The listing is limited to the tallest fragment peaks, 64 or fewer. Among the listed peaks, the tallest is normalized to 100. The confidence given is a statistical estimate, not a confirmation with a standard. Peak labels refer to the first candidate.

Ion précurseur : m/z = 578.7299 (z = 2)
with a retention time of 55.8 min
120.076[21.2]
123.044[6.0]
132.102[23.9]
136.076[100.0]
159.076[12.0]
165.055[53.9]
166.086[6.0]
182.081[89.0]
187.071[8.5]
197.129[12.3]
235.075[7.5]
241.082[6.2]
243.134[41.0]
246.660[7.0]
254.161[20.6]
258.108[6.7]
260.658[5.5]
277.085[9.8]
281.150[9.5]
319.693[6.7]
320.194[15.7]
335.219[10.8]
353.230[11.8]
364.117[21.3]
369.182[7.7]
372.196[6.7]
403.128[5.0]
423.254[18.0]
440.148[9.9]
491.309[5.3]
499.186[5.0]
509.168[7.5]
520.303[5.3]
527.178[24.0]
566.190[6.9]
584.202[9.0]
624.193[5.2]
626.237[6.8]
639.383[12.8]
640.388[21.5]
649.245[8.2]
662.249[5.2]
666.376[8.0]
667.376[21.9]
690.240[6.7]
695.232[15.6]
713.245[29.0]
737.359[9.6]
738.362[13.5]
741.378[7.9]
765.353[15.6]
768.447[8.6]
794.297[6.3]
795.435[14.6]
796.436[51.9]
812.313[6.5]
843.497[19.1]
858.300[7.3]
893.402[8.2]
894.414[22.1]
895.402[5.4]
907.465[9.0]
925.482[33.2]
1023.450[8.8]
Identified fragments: y1 +Y at 182.081 | y2 +V at 281.150 | b2 +DA at 187.071 | b5 +YSM(+15.99) at 584.202 | b6 +E at 713.245 | b5-H2O at 566.190 | b6-CH4SO at 649.245 | b6-H2O at 695.232 | b7-CH4SO at 812.313 | b7-H2O at 858.300 | a2 at 159.076 | internal SM(+15.99)E at 364.117 | internal M(+15.99)EY at 440.148 | internal YSM(+15.99)E at 527.178 | immonium Y at 136.076
Peptide matches:
1) DAYSM(+15.99)EYVY (0.99)
Elemental formula: C52H69N9O19S
Mass error: +1.9 ppm
Explained intensity: 35%
Backbone bonds with an ion: 5 of 8
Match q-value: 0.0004
From protein: E1A-binding protein p400 (EP400, Q96L91)
Location: 2227-2235
Measured neutral mass: 1155.445 Da
Residues whose order the peaks leave open: D1-A2, Y3-M5

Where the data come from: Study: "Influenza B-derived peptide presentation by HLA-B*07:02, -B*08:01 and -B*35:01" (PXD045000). In terms of species, the sample is from Homo sapiens. Sample details: strain: C1R.B*35:01; material: B-lymphoblastoid cells; genotype: transfected with HLA-B*35:01; treatment: uninfected; extract: HLA class I peptides immunopurified with W6/32 antibody; fraction: pool 9. Measurement was carried out with no protease digestion. Acquisition instrument: Q Exactive.